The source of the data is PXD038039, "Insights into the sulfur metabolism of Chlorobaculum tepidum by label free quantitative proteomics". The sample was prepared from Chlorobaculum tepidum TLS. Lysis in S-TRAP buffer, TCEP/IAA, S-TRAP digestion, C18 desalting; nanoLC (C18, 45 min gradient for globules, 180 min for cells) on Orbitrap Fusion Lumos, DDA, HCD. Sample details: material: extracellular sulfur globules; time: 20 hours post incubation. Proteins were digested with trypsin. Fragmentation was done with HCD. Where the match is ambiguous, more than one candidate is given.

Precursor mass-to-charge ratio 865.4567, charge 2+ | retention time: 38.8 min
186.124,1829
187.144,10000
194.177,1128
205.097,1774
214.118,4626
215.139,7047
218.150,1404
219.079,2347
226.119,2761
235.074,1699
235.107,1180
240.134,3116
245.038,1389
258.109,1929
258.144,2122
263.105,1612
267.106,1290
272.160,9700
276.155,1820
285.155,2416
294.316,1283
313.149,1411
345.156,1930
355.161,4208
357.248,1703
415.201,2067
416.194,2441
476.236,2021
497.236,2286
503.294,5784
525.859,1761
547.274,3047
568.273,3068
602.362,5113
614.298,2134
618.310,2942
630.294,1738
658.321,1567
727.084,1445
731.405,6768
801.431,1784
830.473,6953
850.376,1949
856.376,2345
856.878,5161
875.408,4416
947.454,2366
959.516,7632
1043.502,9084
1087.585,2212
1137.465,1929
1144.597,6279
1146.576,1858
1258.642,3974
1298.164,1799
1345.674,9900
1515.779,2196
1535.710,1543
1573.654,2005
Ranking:
- TLGLSNGQEVEVTNLR (confidence 0.99)
Modifications: none | Molecular formula: C72H124N22O27 | Backbone bonds with an ion: 10 of 15 | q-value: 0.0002 | From protein: Polysulfide reductase, subunit A, putative (CT0496, Q8KF36) | Protein's organism: Chlorobaculum tepidum | Residues whose order the peaks leave open: T1-L2, G7-Q8, T13-R16
Annotated peaks:
m/z 187.14: a2
m/z 215.14: b2
m/z 240.13: GLS-H2O internal
m/z 258.11: QE internal
m/z 258.14: GLS internal
m/z 272.16: b3
m/z 503.29: y4
m/z 602.36: y5
m/z 731.41: y6
m/z 830.47: y7
m/z 959.52: y8
m/z 1144.60: y10
m/z 1258.64: y11
m/z 1345.67: y12
m/z 1515.78: y14